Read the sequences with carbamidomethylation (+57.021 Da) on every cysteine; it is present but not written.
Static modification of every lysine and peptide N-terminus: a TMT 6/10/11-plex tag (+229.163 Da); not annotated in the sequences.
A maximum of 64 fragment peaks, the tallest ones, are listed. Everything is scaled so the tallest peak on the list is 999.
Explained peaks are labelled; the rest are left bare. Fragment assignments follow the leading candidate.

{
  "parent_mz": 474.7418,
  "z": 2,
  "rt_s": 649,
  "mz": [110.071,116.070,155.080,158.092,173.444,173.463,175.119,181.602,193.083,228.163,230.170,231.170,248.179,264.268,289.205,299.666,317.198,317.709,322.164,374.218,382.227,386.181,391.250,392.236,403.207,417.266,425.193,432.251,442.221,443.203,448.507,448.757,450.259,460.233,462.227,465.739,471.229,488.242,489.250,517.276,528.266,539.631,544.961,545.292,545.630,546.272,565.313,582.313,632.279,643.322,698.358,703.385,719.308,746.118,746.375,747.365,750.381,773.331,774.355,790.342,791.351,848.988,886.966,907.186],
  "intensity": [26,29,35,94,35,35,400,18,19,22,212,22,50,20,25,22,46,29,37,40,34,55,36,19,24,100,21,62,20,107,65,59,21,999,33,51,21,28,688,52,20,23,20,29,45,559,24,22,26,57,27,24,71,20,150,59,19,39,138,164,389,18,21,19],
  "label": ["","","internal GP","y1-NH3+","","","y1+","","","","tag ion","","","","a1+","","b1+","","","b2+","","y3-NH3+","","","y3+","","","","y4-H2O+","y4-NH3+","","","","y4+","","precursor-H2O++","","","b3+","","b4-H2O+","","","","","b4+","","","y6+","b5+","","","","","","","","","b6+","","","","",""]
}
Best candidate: SGDGPMR [secure, 99%]
Formula: C35[13C]4H66N11[15N]O13S
Intensity explained: 63%
Bond coverage: 6 of 6
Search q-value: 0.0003

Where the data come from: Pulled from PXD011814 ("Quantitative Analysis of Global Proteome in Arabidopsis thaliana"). Sample species: Arabidopsis thaliana. The sample: material: seedling. Proteins were cut into peptides with trypsin. How were the spectra acquired? On Q Exactive, using HCD.